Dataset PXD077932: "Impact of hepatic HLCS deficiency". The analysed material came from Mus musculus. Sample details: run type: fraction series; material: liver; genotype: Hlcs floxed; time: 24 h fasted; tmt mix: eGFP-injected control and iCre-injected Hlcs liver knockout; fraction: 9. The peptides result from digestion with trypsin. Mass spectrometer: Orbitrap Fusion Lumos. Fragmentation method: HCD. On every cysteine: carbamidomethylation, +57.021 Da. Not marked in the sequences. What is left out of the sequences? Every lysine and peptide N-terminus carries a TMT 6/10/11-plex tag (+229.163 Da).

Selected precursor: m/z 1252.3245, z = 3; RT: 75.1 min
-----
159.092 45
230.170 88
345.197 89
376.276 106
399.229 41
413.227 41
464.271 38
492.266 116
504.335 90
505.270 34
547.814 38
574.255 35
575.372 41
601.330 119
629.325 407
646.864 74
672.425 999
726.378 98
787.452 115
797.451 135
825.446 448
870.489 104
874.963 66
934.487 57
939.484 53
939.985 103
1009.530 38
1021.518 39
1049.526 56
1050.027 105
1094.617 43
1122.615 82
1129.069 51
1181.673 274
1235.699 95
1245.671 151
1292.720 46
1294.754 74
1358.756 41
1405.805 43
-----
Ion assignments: imm(W) = 159.09, whole tag = 230.17, b1 = 345.20, y1 = 376.28, b5^2 = 413.23, a2 = 464.27, b2 = 492.27, y2 = 504.34, b7^2 = 505.27, int. PTIM(ox)D = 574.26, y3 = 575.37, a3 = 601.33, b3 = 629.33, b10^2 = 646.86, y4 = 672.43, b4 = 726.38, y5 = 787.45, a5 = 797.45, b5 = 825.45, y6-CH4SO = 870.49, b14^2 = 874.96, y6 = 934.49, b15^2 = 939.48, b15^2 isotope = 939.99, b7 = 1009.53, b17^2 = 1049.53, b17^2 isotope = 1050.03, a8 = 1094.62, b8 = 1122.62, y9-CH4SO = 1181.67, b9 = 1235.70, y9 = 1245.67, b10 = 1292.72, y10-CH4SO = 1294.75, y10 = 1358.76, b11 = 1405.81
Peptide matches:
1) DFHPVPSIIGINNDEYGWILPTIM(ox)DPAQK: secure
Modifications: oxidation on M24 | Chemical formula: C167[13C]8H266N38[15N]2O49S | Monoisotopic mass: 3753.9482 Da | Precursor mass error: +0.9 ppm | Bond coverage: 21 of 28 | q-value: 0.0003 | Organism: Mus musculus | Measured neutral mass: 3753.952 Da | Residues the ladder does not order: P6-S7, N12-D14, Y16-G17, W18-I19, P21-I23